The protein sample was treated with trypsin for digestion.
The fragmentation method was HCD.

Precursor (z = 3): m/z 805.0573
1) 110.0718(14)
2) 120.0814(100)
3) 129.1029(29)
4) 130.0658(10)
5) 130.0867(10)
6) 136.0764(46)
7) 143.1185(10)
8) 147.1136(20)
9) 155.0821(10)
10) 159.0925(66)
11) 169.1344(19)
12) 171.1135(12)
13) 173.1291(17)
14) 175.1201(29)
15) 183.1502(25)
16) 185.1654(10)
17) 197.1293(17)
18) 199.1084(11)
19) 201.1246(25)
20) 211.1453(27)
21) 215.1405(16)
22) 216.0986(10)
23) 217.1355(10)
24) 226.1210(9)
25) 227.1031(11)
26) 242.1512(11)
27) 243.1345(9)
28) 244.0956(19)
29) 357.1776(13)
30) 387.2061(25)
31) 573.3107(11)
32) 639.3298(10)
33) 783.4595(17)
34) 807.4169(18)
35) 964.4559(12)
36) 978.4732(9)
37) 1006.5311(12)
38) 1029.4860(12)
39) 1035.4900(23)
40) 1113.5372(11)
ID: ESMTLTVLQMLMGGGGSFSAGGPGK
Estimated confidence: uncertain, 60%
Measured neutral mass: 2412.150 Da
Peaks accounted for:
y1 147.1136
y12 978.4732
y13 1035.4900
y1-H2O 129.1029
y1-NH3 130.0867
internal-SAG 216.0986
immonium F 120.0814